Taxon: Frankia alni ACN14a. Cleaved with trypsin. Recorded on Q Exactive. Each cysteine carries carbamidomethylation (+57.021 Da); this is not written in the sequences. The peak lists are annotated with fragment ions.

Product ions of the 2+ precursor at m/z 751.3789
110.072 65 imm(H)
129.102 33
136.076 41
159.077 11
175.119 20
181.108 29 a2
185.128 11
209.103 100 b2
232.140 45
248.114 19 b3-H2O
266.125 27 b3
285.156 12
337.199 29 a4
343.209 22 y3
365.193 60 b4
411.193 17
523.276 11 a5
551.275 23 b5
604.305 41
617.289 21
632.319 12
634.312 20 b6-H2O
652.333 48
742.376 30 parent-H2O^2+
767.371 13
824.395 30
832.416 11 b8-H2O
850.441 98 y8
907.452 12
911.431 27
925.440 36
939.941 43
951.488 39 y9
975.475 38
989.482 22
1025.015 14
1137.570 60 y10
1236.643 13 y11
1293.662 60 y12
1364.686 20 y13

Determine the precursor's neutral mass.
1500.743 Da, i.e. (m/z − 1.00728) × 2.

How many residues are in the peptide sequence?
14 amino acid residues.

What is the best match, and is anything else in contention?
HAGVWTPTPPDRAP
Match probability: 0.99
Runners-up: nothing close

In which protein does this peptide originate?
Uncharacterized stress protein (FRAAL4828, Q0RGB9), residues 165 to 178.

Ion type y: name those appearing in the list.
y3, y8, y9, y10, y11, y12 and y13.

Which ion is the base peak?
That's b2 at m/z 209.103, in other words the first 2 residues (HA), charge 1+.

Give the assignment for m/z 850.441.
That peak, m/z 850.441, is y8: the last 8 residues (PTPPDRAP), charge 1+.